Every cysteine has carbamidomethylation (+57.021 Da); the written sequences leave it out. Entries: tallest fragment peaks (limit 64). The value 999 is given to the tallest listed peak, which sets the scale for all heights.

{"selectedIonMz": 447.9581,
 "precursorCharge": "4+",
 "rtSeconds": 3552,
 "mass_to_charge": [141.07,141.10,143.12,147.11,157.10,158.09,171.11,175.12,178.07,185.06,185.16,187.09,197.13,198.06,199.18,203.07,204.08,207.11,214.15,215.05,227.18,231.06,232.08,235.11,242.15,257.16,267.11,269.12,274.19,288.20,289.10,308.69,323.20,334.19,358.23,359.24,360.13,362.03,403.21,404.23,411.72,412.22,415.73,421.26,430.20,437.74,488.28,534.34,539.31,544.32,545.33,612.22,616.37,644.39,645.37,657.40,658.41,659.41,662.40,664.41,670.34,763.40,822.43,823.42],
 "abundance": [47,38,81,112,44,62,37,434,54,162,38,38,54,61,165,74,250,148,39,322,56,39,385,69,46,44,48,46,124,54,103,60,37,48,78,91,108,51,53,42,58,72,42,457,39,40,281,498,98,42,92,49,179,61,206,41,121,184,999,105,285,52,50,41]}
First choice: DDTMHETEDVKEAIR - 99%
Chemical formula: C72H117N21O30S; Precursor mass error: +2.1 ppm; Explained intensity: 17%; Cleavages seen: 7 of 14; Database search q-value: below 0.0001
Annotated peaks:
y1-NH3	158.09
y1	175.12
a2	203.07
b2	231.06
y2	288.20
y5 2+	308.69
y6 2+	358.23
y3	359.24
y4	488.28
y5	616.37

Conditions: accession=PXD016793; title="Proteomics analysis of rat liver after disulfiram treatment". organism=Rattus norvegicus. Sample details: strain: Sprague-Dawley; material: liver; treatment: none (standard diet alone); dose: 0 mg/kg body weight; medium: standard diet; time: 12 weeks. Peptides were produced with trypsin as the protease. Mass spectrometer: Q Exactive. Fragmentation method: HCD.